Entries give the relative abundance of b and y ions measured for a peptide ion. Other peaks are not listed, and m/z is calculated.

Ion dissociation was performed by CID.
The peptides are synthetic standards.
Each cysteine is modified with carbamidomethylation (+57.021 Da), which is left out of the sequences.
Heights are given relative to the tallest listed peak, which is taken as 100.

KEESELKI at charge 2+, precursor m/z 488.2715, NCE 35
260.20, 18 y2
359.70, 21 y6 2+
373.28, 46 y3
387.19, 4 b3
422.72, 18 b7 2+
474.22, 7 b4
589.36, 7 y5
603.26, 46 b5
716.35, 100 b6
718.40, 21 y6
844.44, 29 b7
847.44, 43 y7

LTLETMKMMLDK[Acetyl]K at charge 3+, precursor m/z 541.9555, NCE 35
215.14, 10 b2
317.22, 15 y2
338.69, 1 y5 2+
404.21, 2 y6 2+
409.23, 1 b7 2+
432.25, 6 y3
457.27, 3 b4
468.26, 3 y7 2+
474.75, 1 b8 2+
533.78, 4 y8 2+
584.30, 11 y9 2+
596.81, 1 b10 2+
648.82, 23 y10 2+
654.32, 5 b11 2+
676.37, 5 y5
689.35, 2 b6
705.36, 100 y11 2+
739.38, 1 b12 2+
755.89, 20 y12 2+
807.41, 3 y6
817.45, 1 b7
948.49, 3 b8
1079.53, 1 b9

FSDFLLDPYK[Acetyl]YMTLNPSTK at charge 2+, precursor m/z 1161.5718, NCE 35
350.13, 3 b3
432.25, 19 y4
497.20, 1 b4
527.77, 2 y9 2+
546.29, 19 y5
610.29, 12 b5
659.37, 7 y6
723.37, 20 b6
760.42, 16 y7
781.87, 1 b12 2+
800.39, 1 y13 2+
838.40, 36 b7
856.93, 2 y14 2+
891.46, 15 y8
913.47, 3 y15 2+
945.95, 3 b15 2+
987.01, 3 y16 2+
994.48, 5 b16 2+
1044.52, 4 y17 2+
1054.52, 30 y9
1088.04, 8 y18 2+
1098.51, 8 b9
1224.63, 10 y10
1268.62, 24 b10
1387.69, 3 y11
1431.68, 8 b11
1484.75, 100 y12
1562.72, 10 b12
1599.77, 64 y13
1663.77, 4 b13
1712.86, 22 y14
1776.86, 11 b14
1825.94, 3 y15
1890.90, 13 b15

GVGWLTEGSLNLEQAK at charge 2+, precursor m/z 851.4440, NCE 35
346.21, 8 y3
400.20, 8 b4
475.25, 18 y4
513.28, 22 b5
588.34, 14 y5
595.31, 2 y11 2+
614.33, 9 b6
651.85, 5 y12 2+
702.38, 35 y6
743.37, 18 b7
744.89, 10 y13 2+
773.40, 19 y14 2+
800.39, 7 b8
815.46, 29 y7
822.93, 2 y15 2+
887.43, 6 b9
902.49, 29 y8
959.52, 86 y9
1000.51, 11 b10
1088.56, 49 y10
1114.55, 6 b11
1189.61, 100 y11
1227.64, 14 b12
1302.69, 54 y12
1356.68, 11 b13
1484.74, 8 b14
1545.79, 2 y14
1555.78, 12 b15

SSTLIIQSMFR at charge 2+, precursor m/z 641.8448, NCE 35
276.12, 4 b3
322.19, 12 y2
389.20, 16 b4
391.20, 4 y6 2+
447.75, 6 y7 2+
453.23, 9 y3
502.29, 37 b5
504.29, 8 y8 2+
540.26, 30 y4
554.81, 8 y9 2+
598.33, 20 y10 2+
615.37, 25 b6
668.32, 35 y5
743.43, 13 b7
781.40, 100 y6
830.46, 4 b8
894.49, 47 y7
961.50, 7 b9
1007.57, 17 y8
1108.57, 10 b10

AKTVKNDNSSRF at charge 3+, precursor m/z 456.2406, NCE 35
200.14, 12 b2
200.63, 2 b4 2+
301.19, 1 b3
379.21, 10 b7 2+
400.26, 3 b4
409.22, 4 y3
420.19, 2 y7 2+
436.24, 4 b8 2+
479.75, 1 b9 2+
484.23, 10 y8 2+
496.25, 6 y4
528.35, 1 b5
533.77, 23 y9 2+
584.29, 100 y10 2+
610.29, 8 y5
725.32, 1 y6
839.36, 3 y7